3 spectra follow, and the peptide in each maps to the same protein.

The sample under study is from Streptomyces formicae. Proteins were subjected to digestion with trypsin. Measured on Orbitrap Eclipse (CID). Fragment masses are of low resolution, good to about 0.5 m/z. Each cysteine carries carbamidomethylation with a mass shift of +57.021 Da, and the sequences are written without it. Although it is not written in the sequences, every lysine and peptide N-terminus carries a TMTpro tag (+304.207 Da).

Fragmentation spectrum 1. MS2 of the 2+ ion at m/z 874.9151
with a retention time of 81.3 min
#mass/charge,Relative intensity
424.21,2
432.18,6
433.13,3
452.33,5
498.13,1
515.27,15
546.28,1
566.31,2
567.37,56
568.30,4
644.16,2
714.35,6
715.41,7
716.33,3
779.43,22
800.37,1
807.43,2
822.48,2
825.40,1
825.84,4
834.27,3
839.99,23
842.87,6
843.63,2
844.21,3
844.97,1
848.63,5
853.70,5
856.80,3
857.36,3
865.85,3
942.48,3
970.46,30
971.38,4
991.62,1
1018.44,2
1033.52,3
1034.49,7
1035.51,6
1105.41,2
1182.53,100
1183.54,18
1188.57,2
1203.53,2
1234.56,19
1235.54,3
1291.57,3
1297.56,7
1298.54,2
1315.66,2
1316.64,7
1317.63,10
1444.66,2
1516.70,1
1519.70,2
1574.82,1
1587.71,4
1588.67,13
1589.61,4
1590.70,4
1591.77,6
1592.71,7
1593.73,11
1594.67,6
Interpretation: FDPDYYEGPWR (confidence 99%)
Matched peaks:
- b1, 452.33
- y4, 515.27
- b2, 567.37
- b2 13C, 568.30
- b4, 779.43
- precursor-H2O^2, 865.85
- b5, 942.48
- y7, 970.46
- y7 13C, 971.38
- y9, 1182.53
- y9 13C, 1183.54
- b7, 1234.56
- b7 13C, 1235.54
- b8, 1291.57
- y10, 1297.56
- y10 13C, 1298.54
- b10, 1574.82

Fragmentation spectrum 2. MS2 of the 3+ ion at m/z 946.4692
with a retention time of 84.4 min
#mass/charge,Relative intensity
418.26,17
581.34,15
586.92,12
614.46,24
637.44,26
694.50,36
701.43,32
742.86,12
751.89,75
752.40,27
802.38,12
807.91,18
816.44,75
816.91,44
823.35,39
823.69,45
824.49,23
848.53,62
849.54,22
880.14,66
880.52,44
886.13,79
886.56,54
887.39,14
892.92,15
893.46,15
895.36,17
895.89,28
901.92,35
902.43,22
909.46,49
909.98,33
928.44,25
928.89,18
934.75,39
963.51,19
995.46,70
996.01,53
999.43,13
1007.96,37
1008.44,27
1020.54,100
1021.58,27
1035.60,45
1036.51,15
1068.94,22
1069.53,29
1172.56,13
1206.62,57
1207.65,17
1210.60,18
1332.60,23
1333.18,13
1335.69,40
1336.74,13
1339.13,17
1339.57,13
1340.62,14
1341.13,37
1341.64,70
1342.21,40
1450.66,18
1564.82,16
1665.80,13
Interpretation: IYIEPDHTNDEWGDFSKY (confidence 99%)
Matched peaks:
- b1, 418.26
- b2, 581.34
- b7^2, 586.92
- y2, 614.46
- b8^2, 637.44
- b3 or b9^2, 694.50
- y3, 701.43
- b10-H2O^2, 742.86
- b10^2, 751.89
- b11^2, 816.44
- y4, 848.53
- y4 13C, 849.54
- b17^3, 886.13
- y12-H2O^2, 892.92
- y12^2, 901.92
- b12^2, 909.46
- b13-H2O^2, 928.89
- y5, 963.51
- b14^2, 995.46
- y14^2, 1007.96
- y6, 1020.54
- y6 13C, 1021.58
- b6, 1035.60
- b6 13C, 1036.51
- b15^2, 1068.94
- b7, 1172.56
- y7, 1206.62
- y7 13C, 1207.65
- y17^2, 1210.60
- y8, 1335.69
- y8 13C, 1336.74
- y9, 1450.66
- y10, 1564.82
- y11, 1665.80

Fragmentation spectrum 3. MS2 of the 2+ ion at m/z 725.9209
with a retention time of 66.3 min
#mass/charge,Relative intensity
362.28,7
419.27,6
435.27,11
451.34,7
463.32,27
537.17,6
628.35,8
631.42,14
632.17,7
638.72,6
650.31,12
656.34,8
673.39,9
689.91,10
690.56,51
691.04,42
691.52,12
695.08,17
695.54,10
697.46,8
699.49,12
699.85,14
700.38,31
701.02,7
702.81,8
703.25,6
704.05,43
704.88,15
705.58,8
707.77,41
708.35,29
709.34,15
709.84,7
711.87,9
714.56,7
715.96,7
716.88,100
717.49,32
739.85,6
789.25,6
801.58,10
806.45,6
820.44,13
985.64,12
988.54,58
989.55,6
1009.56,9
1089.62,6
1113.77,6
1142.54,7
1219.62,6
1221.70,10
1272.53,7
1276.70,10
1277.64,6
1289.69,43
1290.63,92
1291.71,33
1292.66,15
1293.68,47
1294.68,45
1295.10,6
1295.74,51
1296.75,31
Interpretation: GTPALGLAQYR (confidence 99%)
Matched peaks:
- b1, 362.28
- a2, 435.27
- b2, 463.32
- y4, 537.17
- b4, 631.42
- y5, 650.31
- precursor-H2O^2, 716.88
- b6, 801.58
- y7, 820.44
- b8, 985.64
- y9, 988.54
- y9 13C, 989.55
- y10, 1089.62
- b9, 1113.77
- b10, 1276.70
- b10 13C, 1277.64

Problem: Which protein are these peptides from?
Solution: Glycosyl hydrolase family 109 protein (KY5_0521, A0A291Q1E4).

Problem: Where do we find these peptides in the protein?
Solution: FDPDYYEGPWR (248-258), GTPALGLAQYR (297-307), IYIEPDHTNDEWGDFSKY (372-389).

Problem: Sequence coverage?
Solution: That is 40 of 481 residues, so 8%.